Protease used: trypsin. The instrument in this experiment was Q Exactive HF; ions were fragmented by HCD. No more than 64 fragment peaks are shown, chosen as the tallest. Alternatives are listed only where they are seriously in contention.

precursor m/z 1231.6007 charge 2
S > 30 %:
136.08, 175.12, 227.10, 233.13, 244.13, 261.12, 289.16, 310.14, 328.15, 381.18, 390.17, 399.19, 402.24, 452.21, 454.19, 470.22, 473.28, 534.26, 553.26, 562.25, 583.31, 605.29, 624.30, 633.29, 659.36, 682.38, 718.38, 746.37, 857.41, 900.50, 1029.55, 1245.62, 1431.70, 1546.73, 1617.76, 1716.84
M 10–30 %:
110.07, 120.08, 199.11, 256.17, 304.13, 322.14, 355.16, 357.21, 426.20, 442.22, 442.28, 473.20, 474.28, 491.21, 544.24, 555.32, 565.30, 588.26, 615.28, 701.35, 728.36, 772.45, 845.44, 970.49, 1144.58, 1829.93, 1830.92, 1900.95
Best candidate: YPETAALVADWTDEQIWALNR
How sure: confident
Monoisotopic mass: 2461.1914 Da
Share of listed intensity explained: 75%
Precursor neutral mass: 2461.187 Da
Order not shown by the fragments: Y1-P2
Peak labels:
y13	1617.76
internal-PETAAL	583.31
internal-PETAA	470.22
internal-PET	328.15
internal-PE	227.10
y5	659.36
internal-PET-18	310.14
b6	633.29
y11	1431.70
y4	473.28
y8	1029.55
imm. Y	136.08
y12	1546.73
y10	1245.62
a7	718.38
internal-PETA	399.19
y14	1716.84
b7	746.37
b2	261.12
b3	390.17
a6	605.29
y1	175.12
y3	402.24
b5	562.25
a5	534.26
y2	289.16
a2	233.13
y7	900.50
internal-TAA	244.13
y9	1144.58
b4	491.21
y6	772.45
b6-18	615.28
b7-18	728.36
b4-18	473.20
b8	845.44
internal-PE-28	199.11
b5-18	544.24
internal-TAAL	357.21
y16	1900.95
internal-AAL	256.17